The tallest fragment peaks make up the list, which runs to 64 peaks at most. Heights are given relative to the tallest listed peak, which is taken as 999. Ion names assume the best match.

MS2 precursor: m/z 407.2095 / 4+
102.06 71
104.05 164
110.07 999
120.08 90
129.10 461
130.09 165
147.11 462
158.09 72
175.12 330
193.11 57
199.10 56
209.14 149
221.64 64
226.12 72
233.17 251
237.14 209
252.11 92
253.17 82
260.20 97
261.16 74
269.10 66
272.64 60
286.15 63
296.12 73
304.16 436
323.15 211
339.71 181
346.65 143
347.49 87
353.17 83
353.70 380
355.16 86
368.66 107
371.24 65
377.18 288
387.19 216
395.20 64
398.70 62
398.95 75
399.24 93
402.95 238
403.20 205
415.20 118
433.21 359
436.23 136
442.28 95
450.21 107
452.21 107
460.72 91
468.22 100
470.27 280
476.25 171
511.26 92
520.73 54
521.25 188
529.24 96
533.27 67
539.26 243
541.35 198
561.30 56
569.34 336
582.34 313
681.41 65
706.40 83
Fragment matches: 175.12: y1, 304.16: y2, 433.21: y3, 561.30: y4, 395.20: y6^2, 460.72: y7^2, 529.24: y8^2, 353.17: y8^3, 399.24: b3, 470.27: b4, 569.34: b5, 706.40: b6, 353.70: b6^2, 476.25: b8^2, 533.27: b9^2, 158.09: y1-17, 286.15: y2-18, 415.20: y3-18, 272.64: y4-17^2, 452.21: y7-17^2, 520.73: y8-17^2, 253.17: b2-17, 371.24: a3, 442.28: a4, 541.35: a5, 402.95: precursor-17^4, 209.14: int(VH-28), 237.14: int(VH), 102.06: immonium E, 104.05: immonium M, 110.07: immonium H, 403.20: precursor-17^4+i
Best candidate: IREAVHMNNKEER - 99%
Theoretical neutral mass: 1624.8104 Da; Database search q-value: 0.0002; Protein match: C3/C5 convertase (LOC106563698, A0A1S3L2E5); Position in protein: 399-411; Protein's organism: Salmo salar; Precursor neutral mass: 1624.809 Da; Order not shown by the fragments: I1-E3

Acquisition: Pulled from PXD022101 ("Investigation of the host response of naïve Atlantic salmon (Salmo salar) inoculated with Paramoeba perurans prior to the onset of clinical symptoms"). In terms of species, the sample is from Salmo salar. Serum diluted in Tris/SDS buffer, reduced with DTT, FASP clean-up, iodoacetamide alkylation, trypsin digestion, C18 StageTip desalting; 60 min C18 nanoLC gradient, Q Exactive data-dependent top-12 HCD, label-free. Sample conditions: material: blood serum. The digesting enzyme was trypsin. Mass spectrometer: Q Exactive. Fragmentation method: HCD.